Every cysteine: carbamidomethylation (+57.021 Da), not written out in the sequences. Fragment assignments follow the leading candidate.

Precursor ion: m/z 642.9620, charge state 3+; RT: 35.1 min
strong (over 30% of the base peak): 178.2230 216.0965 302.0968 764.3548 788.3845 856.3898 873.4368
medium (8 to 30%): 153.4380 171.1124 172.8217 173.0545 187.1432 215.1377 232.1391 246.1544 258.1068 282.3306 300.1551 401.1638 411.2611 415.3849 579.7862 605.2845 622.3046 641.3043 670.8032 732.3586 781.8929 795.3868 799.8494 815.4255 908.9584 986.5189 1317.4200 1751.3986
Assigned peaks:
* 605.2845 = y10^2
* 670.8032 = y11^2
* 799.8494 = y13^2
* 856.3898 = y14^2
* 216.0965 = b2
Possible identities:
- SQIEEMGIEKFNDACR: 90%
Modified residues: only the fixed ones
Chemical formula: C79H127N23O29S2
Calculated monoisotopic mass: 1925.8611 Da
Error: +1.6 ppm
Matched intensity: 18%
Backbone bonds with an ion: 4 of 15
Organism: Mycolicibacterium smegmatis
Observed mass: 1925.864 Da

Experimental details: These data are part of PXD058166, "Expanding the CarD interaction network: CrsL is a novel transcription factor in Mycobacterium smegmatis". This one is from Mycolicibacterium smegmatis. FLAG pull-downs were used to find interaction partners of the essential transcription factor CarD and of ApeB in Mycobacterium smegmatis. Eluates from CarD-FLAG, ApeB-FLAG and untagged wild-type strains were analysed at exponential and stationary growth phase, one run each. The sample: material: cells; genotype: CarD-FLAG; treatment: anhydrotetracycline induction; dose: 1 ng/mL anhydrotetracycline; time: stationary phase (24 h); medium: Middlebrook 7H9 with 0.2% glycerol and 0.05% Tween 80; extract: anti-FLAG immunoprecipitation eluate. For digestion, trypsin was used. Fragmentation was carried out by HCD, with Orbitrap Fusion Lumos as the instrument.